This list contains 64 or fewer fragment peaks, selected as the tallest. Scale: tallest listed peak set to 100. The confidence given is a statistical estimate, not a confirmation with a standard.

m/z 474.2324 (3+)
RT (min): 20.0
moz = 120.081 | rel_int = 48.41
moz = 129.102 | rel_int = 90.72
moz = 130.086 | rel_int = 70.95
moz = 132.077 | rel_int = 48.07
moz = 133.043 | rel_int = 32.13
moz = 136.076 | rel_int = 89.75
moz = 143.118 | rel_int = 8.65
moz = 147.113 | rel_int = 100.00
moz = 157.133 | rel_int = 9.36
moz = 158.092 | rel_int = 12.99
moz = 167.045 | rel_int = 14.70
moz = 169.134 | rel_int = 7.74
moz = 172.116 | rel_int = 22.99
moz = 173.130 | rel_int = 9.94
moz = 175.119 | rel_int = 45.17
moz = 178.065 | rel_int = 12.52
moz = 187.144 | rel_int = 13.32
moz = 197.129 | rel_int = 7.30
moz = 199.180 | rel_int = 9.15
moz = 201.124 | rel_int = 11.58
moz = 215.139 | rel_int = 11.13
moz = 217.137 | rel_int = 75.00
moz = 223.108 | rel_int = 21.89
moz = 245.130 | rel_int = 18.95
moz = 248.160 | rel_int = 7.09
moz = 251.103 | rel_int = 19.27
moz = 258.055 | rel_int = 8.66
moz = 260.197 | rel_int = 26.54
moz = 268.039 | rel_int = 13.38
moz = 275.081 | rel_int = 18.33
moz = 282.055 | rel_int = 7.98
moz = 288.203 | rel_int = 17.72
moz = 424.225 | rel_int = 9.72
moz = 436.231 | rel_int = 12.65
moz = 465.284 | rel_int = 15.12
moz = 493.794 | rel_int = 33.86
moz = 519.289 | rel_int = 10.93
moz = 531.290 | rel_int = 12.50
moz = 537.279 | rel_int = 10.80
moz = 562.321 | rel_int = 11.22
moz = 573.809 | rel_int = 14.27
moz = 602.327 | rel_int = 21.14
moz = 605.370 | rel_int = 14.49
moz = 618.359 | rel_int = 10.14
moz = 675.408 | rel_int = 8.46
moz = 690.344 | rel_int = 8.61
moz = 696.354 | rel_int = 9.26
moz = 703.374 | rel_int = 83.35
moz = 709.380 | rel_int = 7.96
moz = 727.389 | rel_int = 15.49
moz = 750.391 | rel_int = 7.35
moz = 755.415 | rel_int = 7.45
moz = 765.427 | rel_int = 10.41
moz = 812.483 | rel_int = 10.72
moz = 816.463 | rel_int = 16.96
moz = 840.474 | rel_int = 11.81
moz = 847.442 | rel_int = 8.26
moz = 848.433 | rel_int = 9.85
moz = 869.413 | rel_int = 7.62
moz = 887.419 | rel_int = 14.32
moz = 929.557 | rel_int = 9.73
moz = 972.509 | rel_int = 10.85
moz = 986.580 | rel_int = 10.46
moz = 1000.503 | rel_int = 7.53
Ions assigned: 147.113 is y1, 260.197 is y2, 605.370 is y5, 929.557 is y8, 465.284 is y8^2+, 986.580 is y9, 493.794 is y9^2+, 573.809 is y10^2+, 275.081 is b2, 129.102 is y1-H2O, 130.086 is y1-NH3, 258.055 is b2-NH3, 120.081 is imm F, 133.043 is imm C(cam)
ID: NC(+57.02)C(+57.02)GPARPFTIK
Estimated probability: 99%
Calculated mass: 1419.6751 Da | Matched intensity: 36% | Bonds covered: 6 of 11

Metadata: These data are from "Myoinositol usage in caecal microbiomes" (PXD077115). The biological source of the sample is Gallus gallus. The study asks how gut bacteria of laying hens use myo-inositol, using anaerobic enrichment cultures from ileal and caecal digesta of three hens grown in minimal medium without myo-inositol, with unlabelled myo-inositol or with 13C-labelled myo-inositol. Cultures were sampled over a 36 h time course for metaproteomics with protein stable-isotope probing and 13C-NMR metabolomics. The sample: material: enrichment culture cell pellet from caecal digesta; treatment: 13C-labelled myo-inositol, 1 mM; dose: 1 mM; time: 8 hour incubation; medium: anaerobic minimal medium, 39 °C. Proteolysis was carried out with trypsin. Instrument: Q Exactive HF; fragmentation: HCD.